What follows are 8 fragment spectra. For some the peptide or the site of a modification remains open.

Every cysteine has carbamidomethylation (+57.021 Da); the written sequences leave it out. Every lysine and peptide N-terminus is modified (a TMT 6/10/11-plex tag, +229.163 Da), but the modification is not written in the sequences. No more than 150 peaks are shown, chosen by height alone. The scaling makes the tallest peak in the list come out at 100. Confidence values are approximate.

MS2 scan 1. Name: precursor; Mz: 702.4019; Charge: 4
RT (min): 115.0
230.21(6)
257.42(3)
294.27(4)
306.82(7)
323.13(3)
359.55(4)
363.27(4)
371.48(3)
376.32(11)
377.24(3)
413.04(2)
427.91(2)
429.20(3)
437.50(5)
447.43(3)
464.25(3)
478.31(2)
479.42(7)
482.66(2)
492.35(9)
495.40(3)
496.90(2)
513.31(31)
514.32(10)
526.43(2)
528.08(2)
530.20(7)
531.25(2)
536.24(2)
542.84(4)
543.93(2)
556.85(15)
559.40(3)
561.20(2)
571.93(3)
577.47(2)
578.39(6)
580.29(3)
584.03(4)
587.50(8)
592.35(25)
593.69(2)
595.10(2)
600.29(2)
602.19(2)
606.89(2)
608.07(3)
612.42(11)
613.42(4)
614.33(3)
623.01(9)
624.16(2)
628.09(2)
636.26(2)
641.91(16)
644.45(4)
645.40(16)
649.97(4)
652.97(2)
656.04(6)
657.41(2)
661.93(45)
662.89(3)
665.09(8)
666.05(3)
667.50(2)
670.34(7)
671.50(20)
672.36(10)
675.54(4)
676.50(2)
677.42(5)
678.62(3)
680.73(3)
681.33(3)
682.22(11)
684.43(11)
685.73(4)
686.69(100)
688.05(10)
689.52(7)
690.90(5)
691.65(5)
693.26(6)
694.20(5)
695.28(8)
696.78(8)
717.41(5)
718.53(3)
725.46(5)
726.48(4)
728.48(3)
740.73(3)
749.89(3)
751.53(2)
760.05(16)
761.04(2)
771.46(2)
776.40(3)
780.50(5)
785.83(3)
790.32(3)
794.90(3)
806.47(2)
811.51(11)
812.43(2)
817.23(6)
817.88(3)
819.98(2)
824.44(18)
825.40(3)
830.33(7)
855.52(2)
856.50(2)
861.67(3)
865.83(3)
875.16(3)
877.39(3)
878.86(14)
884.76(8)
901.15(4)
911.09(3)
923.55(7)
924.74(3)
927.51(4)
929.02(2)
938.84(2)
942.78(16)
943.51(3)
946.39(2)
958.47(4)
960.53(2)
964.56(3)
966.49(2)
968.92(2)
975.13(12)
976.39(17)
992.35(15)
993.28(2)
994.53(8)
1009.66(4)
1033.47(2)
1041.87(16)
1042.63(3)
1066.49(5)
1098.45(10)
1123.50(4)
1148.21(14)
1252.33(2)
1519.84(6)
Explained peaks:
376.32: y1 +K
513.31: y2 +H
612.42: y3 +V
725.46: y4 +L
824.44: y5 +V
923.55: y6 +V
587.50: y12+++
760.05: y17+++
530.20: b4
877.39: b7 +AM[Oxidation]E
878.86: b14++
942.78: b15++ +Q
992.35: b16++ +V
661.93: b16+++
1041.87: b17++ +V
1098.45: b18++ +L
377.24: y1 isotope
514.32: y2 isotope
531.25: b4 isotope
613.42: y3 isotope
825.40: y5 isotope
924.74: y6 isotope
Proposed peptides:
#1 GAGDAM[Oxidation]ENGKPGPVQVVLVHK - very strong, 98%
Calculated monoisotopic mass: 2805.5780 Da
Residues the ladder does not order: G1-D4, A5-E7, N8-G9, K10-V14

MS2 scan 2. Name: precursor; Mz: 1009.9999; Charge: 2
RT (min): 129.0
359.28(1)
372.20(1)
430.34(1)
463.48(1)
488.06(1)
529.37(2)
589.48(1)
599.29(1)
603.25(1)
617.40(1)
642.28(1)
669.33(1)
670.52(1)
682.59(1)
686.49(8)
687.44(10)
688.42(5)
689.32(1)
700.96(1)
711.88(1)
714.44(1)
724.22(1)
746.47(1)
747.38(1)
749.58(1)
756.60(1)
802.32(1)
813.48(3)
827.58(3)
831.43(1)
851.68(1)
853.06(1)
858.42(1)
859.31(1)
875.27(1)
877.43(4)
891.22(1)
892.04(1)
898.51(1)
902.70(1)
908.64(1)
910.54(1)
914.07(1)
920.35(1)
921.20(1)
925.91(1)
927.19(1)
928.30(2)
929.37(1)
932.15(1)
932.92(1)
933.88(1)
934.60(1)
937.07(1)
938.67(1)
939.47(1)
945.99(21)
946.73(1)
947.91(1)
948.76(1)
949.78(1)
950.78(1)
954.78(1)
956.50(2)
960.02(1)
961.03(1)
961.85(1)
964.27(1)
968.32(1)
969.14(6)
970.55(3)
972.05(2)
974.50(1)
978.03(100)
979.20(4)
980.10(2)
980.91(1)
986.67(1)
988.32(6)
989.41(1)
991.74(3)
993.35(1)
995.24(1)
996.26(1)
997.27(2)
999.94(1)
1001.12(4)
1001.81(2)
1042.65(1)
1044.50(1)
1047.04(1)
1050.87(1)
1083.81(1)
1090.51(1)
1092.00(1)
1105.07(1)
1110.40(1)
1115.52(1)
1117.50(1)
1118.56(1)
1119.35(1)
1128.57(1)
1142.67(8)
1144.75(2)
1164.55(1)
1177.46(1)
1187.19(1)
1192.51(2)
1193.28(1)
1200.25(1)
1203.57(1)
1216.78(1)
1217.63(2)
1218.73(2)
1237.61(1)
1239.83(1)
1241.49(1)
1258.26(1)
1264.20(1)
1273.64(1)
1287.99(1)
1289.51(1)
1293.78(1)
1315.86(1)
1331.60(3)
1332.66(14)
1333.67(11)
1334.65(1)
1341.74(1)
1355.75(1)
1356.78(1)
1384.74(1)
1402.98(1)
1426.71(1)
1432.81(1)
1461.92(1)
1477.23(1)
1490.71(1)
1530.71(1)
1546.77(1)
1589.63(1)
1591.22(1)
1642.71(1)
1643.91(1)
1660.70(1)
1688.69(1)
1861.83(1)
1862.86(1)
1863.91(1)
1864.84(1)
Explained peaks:
877.43: y7
1192.51: y10 +TVD
827.58: b6
1142.67: b9 +TVD
686.49: a5
1001.12: precursor-H2O++
Proposed peptides:
#1 TVVGQITVDMM[Oxidation]YGGM[Oxidation]R - moderate, 80%
#2 none of these - very weak, 20%

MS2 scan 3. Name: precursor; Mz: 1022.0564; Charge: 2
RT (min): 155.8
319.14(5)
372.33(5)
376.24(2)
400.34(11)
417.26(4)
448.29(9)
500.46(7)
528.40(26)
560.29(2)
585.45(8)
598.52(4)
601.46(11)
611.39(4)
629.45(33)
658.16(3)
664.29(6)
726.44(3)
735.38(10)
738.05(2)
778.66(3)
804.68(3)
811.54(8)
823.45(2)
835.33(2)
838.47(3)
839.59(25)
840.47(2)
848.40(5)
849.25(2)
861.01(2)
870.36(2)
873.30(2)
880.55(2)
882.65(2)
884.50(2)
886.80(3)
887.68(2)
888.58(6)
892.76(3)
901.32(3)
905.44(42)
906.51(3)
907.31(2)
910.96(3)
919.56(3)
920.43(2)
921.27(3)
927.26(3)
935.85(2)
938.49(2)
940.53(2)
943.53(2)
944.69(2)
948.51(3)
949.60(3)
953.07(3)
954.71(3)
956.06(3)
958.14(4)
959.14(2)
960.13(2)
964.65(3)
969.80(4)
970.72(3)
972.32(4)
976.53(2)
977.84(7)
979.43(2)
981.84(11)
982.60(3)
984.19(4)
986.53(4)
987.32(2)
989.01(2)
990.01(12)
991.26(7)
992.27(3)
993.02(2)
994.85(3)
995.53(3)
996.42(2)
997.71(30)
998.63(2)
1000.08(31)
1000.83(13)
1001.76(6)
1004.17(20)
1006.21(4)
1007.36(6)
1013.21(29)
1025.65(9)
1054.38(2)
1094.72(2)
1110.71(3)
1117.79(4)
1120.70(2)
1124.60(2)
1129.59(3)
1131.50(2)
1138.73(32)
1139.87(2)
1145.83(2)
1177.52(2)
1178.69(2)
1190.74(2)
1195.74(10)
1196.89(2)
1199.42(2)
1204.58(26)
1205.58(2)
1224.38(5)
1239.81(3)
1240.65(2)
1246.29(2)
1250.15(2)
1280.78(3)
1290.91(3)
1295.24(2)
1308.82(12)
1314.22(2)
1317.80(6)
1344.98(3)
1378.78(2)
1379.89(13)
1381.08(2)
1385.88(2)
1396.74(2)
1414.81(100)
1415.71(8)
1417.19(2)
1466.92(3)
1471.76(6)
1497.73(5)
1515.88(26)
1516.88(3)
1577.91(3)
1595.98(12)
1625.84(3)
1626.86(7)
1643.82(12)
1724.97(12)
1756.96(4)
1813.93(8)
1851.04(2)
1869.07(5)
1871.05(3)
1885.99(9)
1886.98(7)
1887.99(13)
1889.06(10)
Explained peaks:
319.14: y3 +GSR
448.29: y4 +E
664.29: y6 +SE
735.38: y7 +A
848.40: y8 +L
905.44: y9 +G
1204.58: y11 +WI
1317.80: y12 +L
1414.81: y13 +P
1515.88: y14 +T
1643.82: y15 +Q
1756.96: y16 +L
400.34: b2 +GL
528.40: b3 +Q
629.45: b4 +T
726.44: b5 +P
839.59: b6 +L
1025.65: b7 +W
1138.73: b8 +I
1195.74: b9 +G
1308.82: b10 +L
1379.89: b11 +A
1466.92: b12 +S
1595.98: b13 +E
1724.97: b14 +E
1869.07: b16 +GS
1396.74: y13-H2O
1497.73: y14-H2O
1625.84: y15-H2O
1626.86: y15-NH3
611.39: b4-H2O
1120.70: b8-H2O
1178.69: b9-NH3
1290.91: b10-H2O
1577.91: b13-H2O
1851.04: b16-H2O
372.33: a2
500.46: a3
601.46: a4
811.54: a6
997.71: a7
1110.71: a8
1013.21: precursor-H2O++
840.47: b6 isotope
849.25: y8 isotope
906.51: y9 isotope
1139.87: b8 isotope
1196.89: b9 isotope
1205.58: y11 isotope
1381.08: b11 isotope
1415.71: y13 isotope
1516.88: y14 isotope
Proposed peptides:
#1 GLQTPLWIGLASEEGSR - very strong, 99%
Calculated monoisotopic mass: 2042.0999 Da
Residues the ladder does not order: G15-S16

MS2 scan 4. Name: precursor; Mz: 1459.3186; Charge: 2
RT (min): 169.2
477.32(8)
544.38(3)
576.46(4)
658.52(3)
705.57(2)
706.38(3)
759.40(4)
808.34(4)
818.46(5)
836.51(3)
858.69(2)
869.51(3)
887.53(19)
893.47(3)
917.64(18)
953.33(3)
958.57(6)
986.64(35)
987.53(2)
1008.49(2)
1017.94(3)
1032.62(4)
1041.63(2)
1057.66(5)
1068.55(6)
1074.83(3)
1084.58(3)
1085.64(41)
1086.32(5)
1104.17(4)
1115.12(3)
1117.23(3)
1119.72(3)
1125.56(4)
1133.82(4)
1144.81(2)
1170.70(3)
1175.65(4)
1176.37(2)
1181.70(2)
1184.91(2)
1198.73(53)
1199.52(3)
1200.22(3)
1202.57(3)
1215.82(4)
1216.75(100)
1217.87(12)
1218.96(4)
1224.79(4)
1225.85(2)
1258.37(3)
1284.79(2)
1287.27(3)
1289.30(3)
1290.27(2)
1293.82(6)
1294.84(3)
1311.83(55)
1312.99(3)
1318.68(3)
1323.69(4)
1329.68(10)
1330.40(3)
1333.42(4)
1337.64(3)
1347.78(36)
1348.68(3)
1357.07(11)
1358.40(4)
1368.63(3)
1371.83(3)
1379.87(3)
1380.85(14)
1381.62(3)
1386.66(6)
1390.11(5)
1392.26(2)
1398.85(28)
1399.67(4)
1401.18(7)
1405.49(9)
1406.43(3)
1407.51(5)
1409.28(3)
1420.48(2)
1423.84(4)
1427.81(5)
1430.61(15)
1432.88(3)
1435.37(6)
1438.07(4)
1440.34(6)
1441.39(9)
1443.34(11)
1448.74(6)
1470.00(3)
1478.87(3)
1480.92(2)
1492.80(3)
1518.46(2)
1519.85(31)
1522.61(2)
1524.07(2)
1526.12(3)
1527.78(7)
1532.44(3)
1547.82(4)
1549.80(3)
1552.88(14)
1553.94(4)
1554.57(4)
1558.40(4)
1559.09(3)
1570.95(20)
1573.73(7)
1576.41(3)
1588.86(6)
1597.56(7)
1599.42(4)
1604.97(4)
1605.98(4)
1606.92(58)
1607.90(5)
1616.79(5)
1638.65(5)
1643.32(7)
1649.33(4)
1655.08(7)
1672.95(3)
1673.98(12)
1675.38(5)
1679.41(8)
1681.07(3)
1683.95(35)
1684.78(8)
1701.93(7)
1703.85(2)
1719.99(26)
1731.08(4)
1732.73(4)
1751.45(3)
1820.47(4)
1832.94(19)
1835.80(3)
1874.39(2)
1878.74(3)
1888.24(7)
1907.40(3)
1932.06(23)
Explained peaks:
477.32: y2 +TK
576.46: y3 +V
705.57: y4 +E
917.64: y6 +VL
1032.62: y7 +D
1119.72: y8 +S
1216.75: y9 +P
1347.78: y10 +M
1448.74: y11 +T
1519.85: y12 +A
1606.92: y13 +S
1719.99: y14 +L
1832.94: y15 +L
1932.06: y16 +V
544.38: b3 +LNS
759.40: b5 +NT
887.53: b6 +Q
986.64: b7 +V
1085.64: b8 +V
1198.73: b9 +L
1311.83: b10 +L
1398.85: b11 +S
1570.95: b13 +AT
1329.68: y10-H2O
1588.86: y13-H2O
869.51: b6-H2O
1068.55: b8-NH3
1181.70: b9-NH3
1293.82: b10-H2O
1380.85: b11-H2O
1552.88: b13-H2O
1683.95: b14-H2O
958.57: a7
1057.66: a8
1170.70: a9
1673.98: a14
987.53: b7 isotope
1217.87: y9 isotope
1312.99: b10 isotope
1348.68: y10 isotope
1399.67: b11 isotope
1607.90: y13 isotope
1684.78: b14-H2O isotope
Proposed peptides:
#1 LNSNTQVVLLSATMPSDVLEVTK - very strong, 99%
Calculated monoisotopic mass: 2916.6248 Da
Residues the ladder does not order: L1-S3, N4-T5, V18-L19, T22-K23

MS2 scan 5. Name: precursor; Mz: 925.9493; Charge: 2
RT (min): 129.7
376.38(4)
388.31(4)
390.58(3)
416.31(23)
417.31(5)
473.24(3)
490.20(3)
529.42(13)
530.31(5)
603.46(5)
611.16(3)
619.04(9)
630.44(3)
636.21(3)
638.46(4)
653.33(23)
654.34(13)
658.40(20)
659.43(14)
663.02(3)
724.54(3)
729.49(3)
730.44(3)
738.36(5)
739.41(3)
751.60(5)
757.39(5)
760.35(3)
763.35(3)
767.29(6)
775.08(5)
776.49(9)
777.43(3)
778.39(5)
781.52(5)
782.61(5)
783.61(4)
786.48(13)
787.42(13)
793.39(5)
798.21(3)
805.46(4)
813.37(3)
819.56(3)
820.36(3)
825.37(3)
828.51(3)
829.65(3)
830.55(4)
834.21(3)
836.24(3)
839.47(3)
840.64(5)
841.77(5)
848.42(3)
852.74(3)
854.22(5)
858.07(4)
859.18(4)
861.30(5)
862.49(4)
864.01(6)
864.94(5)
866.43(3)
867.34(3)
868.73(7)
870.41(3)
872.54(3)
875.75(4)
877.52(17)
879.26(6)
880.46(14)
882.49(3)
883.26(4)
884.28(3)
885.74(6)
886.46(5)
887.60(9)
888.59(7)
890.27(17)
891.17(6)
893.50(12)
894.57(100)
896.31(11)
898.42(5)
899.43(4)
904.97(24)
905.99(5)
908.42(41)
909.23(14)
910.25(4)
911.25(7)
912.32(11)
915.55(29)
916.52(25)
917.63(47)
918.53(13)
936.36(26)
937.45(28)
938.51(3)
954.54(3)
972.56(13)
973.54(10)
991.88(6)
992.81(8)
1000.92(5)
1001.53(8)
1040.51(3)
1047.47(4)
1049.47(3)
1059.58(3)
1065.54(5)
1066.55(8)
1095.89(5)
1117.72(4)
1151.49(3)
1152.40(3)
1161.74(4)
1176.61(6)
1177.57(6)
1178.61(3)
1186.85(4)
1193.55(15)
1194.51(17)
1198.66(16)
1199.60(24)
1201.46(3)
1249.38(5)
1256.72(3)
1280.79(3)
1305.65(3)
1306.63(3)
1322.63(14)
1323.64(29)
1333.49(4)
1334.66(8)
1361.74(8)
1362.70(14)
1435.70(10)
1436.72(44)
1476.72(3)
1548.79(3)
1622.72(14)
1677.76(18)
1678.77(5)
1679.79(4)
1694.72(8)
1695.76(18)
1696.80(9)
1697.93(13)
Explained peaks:
490.20: y3 +WER
653.33: y4 +Y
936.36: y7 +GPE
1065.54: y8 +E
1193.55: y9 +Q
1322.63: y10 +E
1435.70: y11 +I
416.31: b1 +W
529.42: b2 +I
658.40: b3 +E
786.48: b4 +Q
915.55: b5 +E
972.56: b6 +G
1198.66: b8 +PE
1361.74: b9 +Y
473.24: y3-NH3
1047.47: y8-H2O
898.42: b5-NH3
954.54: b6-H2O
388.31: a1
630.44: a3
887.60: a5
417.31: b1 isotope
530.31: b2 isotope
654.34: y4 isotope
973.54: b6 isotope
Proposed peptides:
#1 WIEQEGPEYWER - very strong, 99%
Calculated monoisotopic mass: 1849.8838 Da
Residues the ladder does not order: P7-E8, W10-R12

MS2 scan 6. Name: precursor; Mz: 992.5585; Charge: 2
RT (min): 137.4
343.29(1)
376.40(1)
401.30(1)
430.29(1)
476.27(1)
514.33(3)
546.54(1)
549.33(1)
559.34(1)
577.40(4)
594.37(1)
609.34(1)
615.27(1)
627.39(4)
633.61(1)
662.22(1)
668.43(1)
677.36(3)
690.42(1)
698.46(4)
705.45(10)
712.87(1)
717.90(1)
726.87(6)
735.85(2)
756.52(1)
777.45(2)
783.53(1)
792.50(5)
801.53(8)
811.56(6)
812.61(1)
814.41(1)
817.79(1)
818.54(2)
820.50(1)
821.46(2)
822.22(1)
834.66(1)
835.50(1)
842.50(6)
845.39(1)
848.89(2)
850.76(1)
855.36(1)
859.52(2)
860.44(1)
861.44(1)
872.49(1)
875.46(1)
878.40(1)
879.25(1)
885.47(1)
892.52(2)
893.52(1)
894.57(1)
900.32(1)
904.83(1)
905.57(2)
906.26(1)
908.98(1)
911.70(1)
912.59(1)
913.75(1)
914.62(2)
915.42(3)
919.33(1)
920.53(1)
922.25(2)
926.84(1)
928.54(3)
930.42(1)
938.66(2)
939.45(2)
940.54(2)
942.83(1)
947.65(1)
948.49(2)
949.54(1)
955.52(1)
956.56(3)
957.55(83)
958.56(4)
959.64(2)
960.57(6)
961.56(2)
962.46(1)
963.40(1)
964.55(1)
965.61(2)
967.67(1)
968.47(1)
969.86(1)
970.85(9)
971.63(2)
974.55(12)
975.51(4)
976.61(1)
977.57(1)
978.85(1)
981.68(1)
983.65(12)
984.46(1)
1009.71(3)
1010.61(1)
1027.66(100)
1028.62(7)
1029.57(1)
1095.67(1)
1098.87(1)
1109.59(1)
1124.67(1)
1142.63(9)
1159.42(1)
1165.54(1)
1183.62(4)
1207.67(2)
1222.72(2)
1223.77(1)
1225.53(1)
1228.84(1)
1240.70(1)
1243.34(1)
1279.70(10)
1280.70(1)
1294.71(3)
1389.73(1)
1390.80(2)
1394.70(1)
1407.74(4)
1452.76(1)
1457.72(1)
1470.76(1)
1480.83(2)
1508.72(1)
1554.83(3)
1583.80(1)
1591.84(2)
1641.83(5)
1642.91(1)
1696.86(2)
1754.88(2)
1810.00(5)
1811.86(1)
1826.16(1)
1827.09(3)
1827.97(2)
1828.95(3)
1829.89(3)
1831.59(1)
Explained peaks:
801.53: y7
1027.66: y9 +PE
1142.63: y10 +D
1279.70: y11 +H
1407.74: y12 +Q
1554.83: y13 +F
1641.83: y14 +S
821.46: y14++
577.40: b3 +LSF
705.45: b4 +Q
842.50: b5 +H
957.55: b6 +D
1183.62: b8 +PE
792.50: b12++
1810.00: b14 +IL
1009.71: y9-H2O
983.65: precursor-H2O++
958.56: b6 isotope
1028.62: y9 isotope
1280.70: y11 isotope
1642.91: y14 isotope
Proposed peptides:
#1 LSFQHDPETSVLILR - very strong, 99%
Calculated monoisotopic mass: 1983.0992 Da
Residues the ladder does not order: P7-E8, T9-L12

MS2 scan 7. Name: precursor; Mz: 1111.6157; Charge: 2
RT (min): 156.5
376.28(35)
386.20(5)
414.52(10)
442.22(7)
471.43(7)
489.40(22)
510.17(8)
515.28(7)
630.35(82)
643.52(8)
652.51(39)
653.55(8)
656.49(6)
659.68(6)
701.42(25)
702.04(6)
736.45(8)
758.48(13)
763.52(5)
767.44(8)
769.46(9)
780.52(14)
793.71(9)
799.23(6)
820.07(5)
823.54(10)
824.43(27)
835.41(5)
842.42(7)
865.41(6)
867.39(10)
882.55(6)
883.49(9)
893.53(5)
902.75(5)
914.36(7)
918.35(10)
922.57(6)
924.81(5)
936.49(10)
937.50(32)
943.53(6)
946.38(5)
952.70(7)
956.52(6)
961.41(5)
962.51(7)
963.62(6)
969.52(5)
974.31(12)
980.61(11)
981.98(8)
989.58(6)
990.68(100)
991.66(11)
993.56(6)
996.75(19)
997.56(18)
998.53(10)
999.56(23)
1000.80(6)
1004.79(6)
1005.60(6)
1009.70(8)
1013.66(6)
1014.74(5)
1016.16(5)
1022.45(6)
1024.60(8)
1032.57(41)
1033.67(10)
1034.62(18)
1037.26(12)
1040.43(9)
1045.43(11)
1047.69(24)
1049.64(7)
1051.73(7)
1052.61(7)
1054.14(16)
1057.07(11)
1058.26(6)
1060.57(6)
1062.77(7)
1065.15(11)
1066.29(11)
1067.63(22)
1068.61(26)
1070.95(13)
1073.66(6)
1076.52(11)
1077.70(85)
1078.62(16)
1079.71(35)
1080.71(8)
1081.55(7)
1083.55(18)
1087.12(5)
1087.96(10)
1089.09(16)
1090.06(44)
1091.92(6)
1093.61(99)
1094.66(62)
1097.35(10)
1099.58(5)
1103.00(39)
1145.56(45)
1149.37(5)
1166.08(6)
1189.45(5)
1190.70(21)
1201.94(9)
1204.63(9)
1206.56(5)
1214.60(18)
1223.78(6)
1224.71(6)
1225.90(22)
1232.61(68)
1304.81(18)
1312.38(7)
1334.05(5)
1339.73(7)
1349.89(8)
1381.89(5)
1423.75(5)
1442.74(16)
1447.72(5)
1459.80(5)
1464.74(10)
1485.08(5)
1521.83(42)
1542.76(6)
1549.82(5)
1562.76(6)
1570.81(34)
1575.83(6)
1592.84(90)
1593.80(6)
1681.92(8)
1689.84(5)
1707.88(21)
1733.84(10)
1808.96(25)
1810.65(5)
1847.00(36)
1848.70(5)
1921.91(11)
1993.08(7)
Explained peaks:
376.28: y1 +K
489.40: y2 +I
652.51: y3 +Y
780.52: y4 +Q
893.53: y5 +L
990.68: y6 +P
1077.70: y7 +S
1190.70: y8 +L
1304.81: y9 +N
1464.74: y10 +C
1521.83: y11 +G
1592.84: y12 +A
1707.88: y13 +D
1808.96: y14 +T
1921.91: y15 +L
515.28: b3 +ALT
630.35: b4 +D
701.42: b5 +A
758.48: b6 +G
918.35: b7 +C
1032.57: b8 +N
1145.56: b9 +L
1232.61: b10 +S
1442.74: b12 +PL
1570.81: b13 +Q
1733.84: b14 +Y
1847.00: b15 +I
471.43: y2-H2O
763.52: y4-NH3
1060.57: y7-NH3
1447.72: y10-NH3
1575.83: y12-NH3
1689.84: y13-H2O
1214.60: b10-H2O
1204.63: a10
1103.00: precursor-H2O++
653.55: y3 isotope
991.66: y6 isotope
1033.67: b8 isotope
1078.62: y7 isotope
1593.80: y12 isotope
Proposed peptides:
#1 ALTDAGCNLSPLQYIK - very strong, 99%
Calculated monoisotopic mass: 2221.2182 Da
Residues the ladder does not order: none

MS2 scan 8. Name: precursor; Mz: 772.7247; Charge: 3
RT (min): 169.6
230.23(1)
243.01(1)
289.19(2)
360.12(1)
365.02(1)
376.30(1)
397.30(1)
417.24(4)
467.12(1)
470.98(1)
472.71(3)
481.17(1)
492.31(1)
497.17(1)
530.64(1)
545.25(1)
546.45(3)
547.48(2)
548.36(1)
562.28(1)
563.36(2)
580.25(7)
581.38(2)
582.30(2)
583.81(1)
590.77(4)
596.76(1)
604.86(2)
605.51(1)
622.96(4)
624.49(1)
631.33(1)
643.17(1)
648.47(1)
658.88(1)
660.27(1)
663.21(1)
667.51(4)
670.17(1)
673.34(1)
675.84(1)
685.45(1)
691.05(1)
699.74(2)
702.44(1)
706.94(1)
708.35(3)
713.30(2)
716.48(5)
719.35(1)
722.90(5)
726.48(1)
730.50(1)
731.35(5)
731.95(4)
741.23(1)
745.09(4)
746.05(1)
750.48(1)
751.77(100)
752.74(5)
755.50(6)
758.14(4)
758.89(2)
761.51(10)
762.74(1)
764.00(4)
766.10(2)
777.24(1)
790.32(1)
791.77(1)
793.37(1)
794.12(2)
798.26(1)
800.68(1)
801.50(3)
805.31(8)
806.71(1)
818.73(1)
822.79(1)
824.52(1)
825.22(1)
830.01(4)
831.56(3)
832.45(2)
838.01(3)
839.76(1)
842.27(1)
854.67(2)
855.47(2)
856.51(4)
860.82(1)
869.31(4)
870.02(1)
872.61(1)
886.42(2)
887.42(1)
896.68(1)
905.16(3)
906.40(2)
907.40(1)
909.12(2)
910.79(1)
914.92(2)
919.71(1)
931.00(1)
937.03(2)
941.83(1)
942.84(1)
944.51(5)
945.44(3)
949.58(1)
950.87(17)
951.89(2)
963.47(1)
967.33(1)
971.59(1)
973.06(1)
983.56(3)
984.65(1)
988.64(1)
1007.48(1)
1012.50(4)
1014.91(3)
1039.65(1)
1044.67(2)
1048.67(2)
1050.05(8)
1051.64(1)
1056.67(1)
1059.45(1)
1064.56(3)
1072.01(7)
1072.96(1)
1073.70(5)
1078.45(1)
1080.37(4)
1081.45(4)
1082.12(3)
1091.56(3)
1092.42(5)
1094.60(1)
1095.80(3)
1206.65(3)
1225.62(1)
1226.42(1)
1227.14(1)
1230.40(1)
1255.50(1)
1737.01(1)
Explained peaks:
417.24: y3 +QNR
580.25: y4 +Y
708.35: y5 +Q
983.56: y7 +QF
831.56: b5
944.51: b6 +L
1091.56: b7 +F
667.51: b9++ +NQ
731.35: b10++ +Q
805.31: b11++ +F
950.87: b13++ +QY
1073.70: b7-H2O
581.38: y4 isotope
832.45: b5 isotope
945.44: b6 isotope
984.65: y7 isotope
Proposed peptides:
#1 FDPELLFNQQFQYQNR - strong, 90%
Calculated monoisotopic mass: 2315.1538 Da
Residues the ladder does not order: F1-L5, N8-Q9, Q14-R16

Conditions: In terms of species, the sample is from Mus musculus. Conditions of this sample: strain: NIH3T3; material: cell lysate; extract: biotinylated 20(S)-hydroxycholesterol probe pulldown; method: TMT6plex labelling, real-time search. The proteins had been digested by trypsin. Method used for fragmentation: CID. Fragment m/z values are accurate only to about 0.5.